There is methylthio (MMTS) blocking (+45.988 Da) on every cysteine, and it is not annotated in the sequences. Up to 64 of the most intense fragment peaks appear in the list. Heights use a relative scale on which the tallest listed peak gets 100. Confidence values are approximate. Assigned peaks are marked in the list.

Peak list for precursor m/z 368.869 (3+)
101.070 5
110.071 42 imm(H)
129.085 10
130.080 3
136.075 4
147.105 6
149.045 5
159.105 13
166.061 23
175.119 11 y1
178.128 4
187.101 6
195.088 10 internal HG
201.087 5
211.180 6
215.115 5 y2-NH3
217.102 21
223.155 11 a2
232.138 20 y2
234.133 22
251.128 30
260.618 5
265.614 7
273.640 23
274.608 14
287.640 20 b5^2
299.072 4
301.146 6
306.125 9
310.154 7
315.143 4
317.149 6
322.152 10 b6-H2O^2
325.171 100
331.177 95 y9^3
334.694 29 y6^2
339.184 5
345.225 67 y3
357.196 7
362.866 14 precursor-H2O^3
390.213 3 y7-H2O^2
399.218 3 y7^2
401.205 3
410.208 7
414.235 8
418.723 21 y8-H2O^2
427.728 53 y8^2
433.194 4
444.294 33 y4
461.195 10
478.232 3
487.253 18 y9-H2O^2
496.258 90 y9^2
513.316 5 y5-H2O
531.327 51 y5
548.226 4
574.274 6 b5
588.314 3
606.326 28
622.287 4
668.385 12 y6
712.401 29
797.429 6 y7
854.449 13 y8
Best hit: IHGEHSVIGR
Certainty: 0.99
Mods: none
Calculated mass: 1103.5836 Da
Explained intensity: 58%
Bond coverage: 9 of 9
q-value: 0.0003
Source protein: Superoxide dismutase [Cu-Zn] (HPBE_LOCUS362, A0A183F2J9)
Residues: 107-116
Protein's organism: Heligmosomoides polygyrus
Observed mass: 1103.585 Da
Residues the ladder does not order: none

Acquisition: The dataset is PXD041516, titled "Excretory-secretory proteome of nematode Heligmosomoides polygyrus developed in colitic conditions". The specimen is from Heligmosomoides polygyrus bakeri. The study compares the excretory-secretory proteins of Heligmosomoides polygyrus bakeri fourth-stage larvae, males and females, that developed in mice with dextran sulphate sodium-induced colitis or in untreated control mice. Larvae were collected six days after infection, cultured by sex, and their secreted proteins identified by LC-MS/MS. The sample: material: excretory-secretory products; time: L4 stage (6 days post infection). Digestion: trypsin. Spectra from LTQ Orbitrap Elite.